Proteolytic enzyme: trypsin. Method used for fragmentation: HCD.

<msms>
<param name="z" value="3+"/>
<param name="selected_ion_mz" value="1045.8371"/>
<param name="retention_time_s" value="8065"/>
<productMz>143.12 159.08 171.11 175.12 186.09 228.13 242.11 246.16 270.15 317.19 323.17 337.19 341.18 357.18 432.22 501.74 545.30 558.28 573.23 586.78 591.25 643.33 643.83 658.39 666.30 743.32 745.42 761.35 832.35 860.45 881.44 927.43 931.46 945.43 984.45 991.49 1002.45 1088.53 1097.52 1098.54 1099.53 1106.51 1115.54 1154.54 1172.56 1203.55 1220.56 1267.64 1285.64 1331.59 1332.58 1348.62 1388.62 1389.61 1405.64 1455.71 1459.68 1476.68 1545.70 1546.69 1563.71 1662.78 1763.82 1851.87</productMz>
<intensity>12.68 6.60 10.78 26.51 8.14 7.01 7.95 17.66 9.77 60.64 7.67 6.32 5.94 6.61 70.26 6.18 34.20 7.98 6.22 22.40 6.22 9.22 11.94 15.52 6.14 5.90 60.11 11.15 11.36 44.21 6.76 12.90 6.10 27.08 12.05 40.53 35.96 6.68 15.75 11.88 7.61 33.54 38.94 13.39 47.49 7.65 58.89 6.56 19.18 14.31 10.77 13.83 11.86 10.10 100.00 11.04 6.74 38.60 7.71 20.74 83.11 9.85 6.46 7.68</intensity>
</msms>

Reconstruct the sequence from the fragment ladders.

Precursor (3+) at m/z 1045.8371: neutral mass 3134.489 Da.

y series | from C-terminus | start H2O + H+ (19.018):
y1 175.12: +156.10 = R
y2 246.16: +71.04 = A
y3 317.19: +71.03 = A
y4 432.22: +115.03 = D
y5 545.30: +113.08 = L/I
y6 658.39: +113.09 = L/I
y7 745.42: +87.03 = S
y8 860.45: +115.03 = D
y9 991.49: +131.04 = M
y10 1106.51: +115.02 = D
y11 1220.56: +114.05 = N
y12 1348.62: +128.06 = Q
y13 1405.64: +57.02 = G
y14 1476.68: +71.04 = A
y15 1563.71: +87.03 = S
y16 1662.78: +99.07 = V
y17 1763.82: +101.04 = T
From: last y ion; to: whole peptide (MH+); difference: 1371.68 = an open gap

The b-ion series, read from the N-terminus, with a start of 1.007 (one proton):
b? 242.11: +241.10 = an open gap
b? 832.35: +590.24 = an open gap
b? 945.43: +113.08 = L/I
b? 1002.45: +57.02 = G
b? 1115.54: +113.09 = L/I
b? 1172.56: +57.02 = G
b? 1285.64: +113.08 = L/I

Given the precursor mass, the b ion at 1285.64 and the y ion at 1763.82 break bonds that are 87.04 apart: S

The steps fix <gap 241.10><gap 590.24>LGLGLSTVSAGQNDMDSLLDAAR, where a mass stands for residues that they leave open. L = Leu or Ile.

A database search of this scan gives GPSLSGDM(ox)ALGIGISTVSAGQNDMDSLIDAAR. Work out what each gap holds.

241.10: GPS, 241.106 by calculation
590.24: LSGDM(ox)A, 590.237 by calculation
Peptide mass: 3134.486 Da (calculated).

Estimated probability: 98%
Identified fragments: LG-CO internal at 143.12 | SA internal at 159.08 | LG internal at 171.11 | y1 at 175.12 | GQ internal at 186.09 | GIG internal at 228.13 | b3 at 242.11 | y2 at 246.16 | y3 at 317.19 | b4-H2O at 337.19 | y4 at 432.22 | y5 at 545.30 | y6 at 658.39 | y12-NH3++ at 666.30 | y7 at 745.42 | b9 at 832.35 | y8 at 860.45 | b10-CH4SO at 881.44 | b10-H2O at 927.43 | b10 at 945.43 | b11-H2O at 984.45 | y9 at 991.49 | b11 at 1002.45 | b12-H2O at 1097.52 | y10 at 1106.51 | b12 at 1115.54 | b13-H2O at 1154.54 | b13 at 1172.56 | y11 at 1220.56 | b14-H2O at 1267.64 | b14 at 1285.64 | y12-NH3 at 1331.59 | y12 at 1348.62 | y13 at 1405.64 | b16-H2O at 1455.71 | y14 at 1476.68 | y15-H2O at 1545.70 | y15-NH3 at 1546.69 | y15 at 1563.71 | y16 at 1662.78 | y17 at 1763.82